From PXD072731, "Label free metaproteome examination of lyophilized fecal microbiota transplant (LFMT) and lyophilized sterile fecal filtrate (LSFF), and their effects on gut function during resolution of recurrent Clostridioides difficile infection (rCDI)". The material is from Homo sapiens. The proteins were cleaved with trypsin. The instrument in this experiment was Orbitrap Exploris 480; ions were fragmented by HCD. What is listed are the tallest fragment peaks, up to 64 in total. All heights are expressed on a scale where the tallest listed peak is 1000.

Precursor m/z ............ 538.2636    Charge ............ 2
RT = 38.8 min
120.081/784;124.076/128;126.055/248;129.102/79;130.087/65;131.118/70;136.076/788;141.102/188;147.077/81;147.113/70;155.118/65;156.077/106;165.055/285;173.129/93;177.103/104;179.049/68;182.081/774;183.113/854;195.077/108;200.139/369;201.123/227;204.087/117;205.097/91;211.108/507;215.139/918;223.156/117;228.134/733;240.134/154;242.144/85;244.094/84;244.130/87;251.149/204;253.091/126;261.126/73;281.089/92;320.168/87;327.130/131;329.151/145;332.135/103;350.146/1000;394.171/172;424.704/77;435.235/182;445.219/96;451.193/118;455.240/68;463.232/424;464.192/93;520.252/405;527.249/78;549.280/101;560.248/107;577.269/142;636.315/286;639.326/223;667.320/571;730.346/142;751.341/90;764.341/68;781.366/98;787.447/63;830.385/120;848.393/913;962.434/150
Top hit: INPDHIGFY
Confidence: 0.99
Alternatives: -
PTMs: none
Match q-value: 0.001
Protein: Glutamyl aminopeptidase (ENPEP, Q07075)
Residues: 619-627
Species: Homo sapiens
Termini: one end was not made by the enzyme
What each peak is:
120.081/784 [immonium F];124.076/128 [n/a];126.055/248 [n/a];129.102/79 [n/a];130.087/65 [n/a];131.118/70 [n/a];136.076/788 [immonium Y];141.102/188 [n/a];147.077/81 [n/a];147.113/70 [n/a];155.118/65 [n/a];156.077/106 [n/a];165.055/285 [n/a];173.129/93 [n/a];177.103/104 [internal-GF-CO];179.049/68 [n/a];182.081/774 [y1];183.113/854 [n/a];195.077/108 [n/a];200.139/369 [a2];201.123/227 [n/a];204.087/117 [n/a];205.097/91 [internal-GF];211.108/507 [b2-NH3];215.139/918 [n/a];223.156/117 [internal-HI-CO];228.134/733 [b2];240.134/154 [n/a];242.144/85 [n/a];244.094/84 [n/a];244.130/87 [n/a];251.149/204 [internal-HI];253.091/126 [internal-DH];261.126/73 [n/a];281.089/92 [n/a];320.168/87 [n/a];327.130/131 [internal-NPD];329.151/145 [y2];332.135/103 [n/a];350.146/1000 [internal-PDH];394.171/172 [n/a];424.704/77 [y7++];435.235/182 [n/a];445.219/96 [n/a];451.193/118 [n/a];455.240/68 [internal-HIGF];463.232/424 [internal-PDHI];464.192/93 [internal-NPDH];520.252/405 [internal-PDHIG];527.249/78 [n/a];549.280/101 [a5];560.248/107 [b5-NH3];577.269/142 [b5];636.315/286 [y5];639.326/223 [n/a];667.320/571 [internal-PDHIGF];730.346/142 [b7-NH3];751.341/90 [y6];764.341/68 [n/a];781.366/98 [n/a];787.447/63 [n/a];830.385/120 [y7-H2O];848.393/913 [y7];962.434/150 [y8]